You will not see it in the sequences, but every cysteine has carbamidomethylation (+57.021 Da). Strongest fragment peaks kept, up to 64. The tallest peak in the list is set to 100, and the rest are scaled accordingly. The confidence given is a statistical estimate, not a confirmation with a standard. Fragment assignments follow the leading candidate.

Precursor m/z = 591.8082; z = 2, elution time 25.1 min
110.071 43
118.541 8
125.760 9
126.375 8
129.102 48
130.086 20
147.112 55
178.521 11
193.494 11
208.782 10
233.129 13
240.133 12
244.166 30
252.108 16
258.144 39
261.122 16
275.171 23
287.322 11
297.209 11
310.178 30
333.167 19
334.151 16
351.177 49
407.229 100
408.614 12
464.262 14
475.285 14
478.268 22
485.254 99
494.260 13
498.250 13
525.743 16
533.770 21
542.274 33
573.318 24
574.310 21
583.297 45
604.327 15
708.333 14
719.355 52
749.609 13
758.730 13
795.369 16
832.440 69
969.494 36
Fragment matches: 110.071 = imm H, 129.102 = y1-H2O, 130.086 = y1-NH3, 147.112 = y1, 252.108 = internal NH, 258.144 = y2-NH3, 275.171 = y2, 333.167 = b3-H2O, 334.151 = b3-NH3, 351.177 = b3, 464.262 = b4, 475.285 = y4, 485.254 = y8²⁺, 542.274 = y9²⁺, 583.297 = p-NH3²⁺, 604.327 = y5, 708.333 = b6, 719.355 = y6, 795.369 = b7, 832.440 = y7, 969.494 = y8
Peptide call: VNHLDESLQK (99%)
Formula: C50H83N15O18
Precursor error: -1.9 ppm
Bonds covered: 9 of 9
From protein: Lecithin retinol acyltransferase (LRAT, O95237)
Protein's organism: Homo sapiens
Measured neutral mass: 1181.602 Da
Termini: one end was not made by the enzyme

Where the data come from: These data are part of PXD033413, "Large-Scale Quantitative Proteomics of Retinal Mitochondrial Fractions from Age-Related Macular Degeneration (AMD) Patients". Sample from Homo sapiens. Conditions of this sample: material: retinal pigment epithelium, organelle-enriched fraction; clinical group: early AMD (Minnesota Grading System stage 2). Digestion protease: trypsin. Acquisition was done on Orbitrap Fusion Lumos.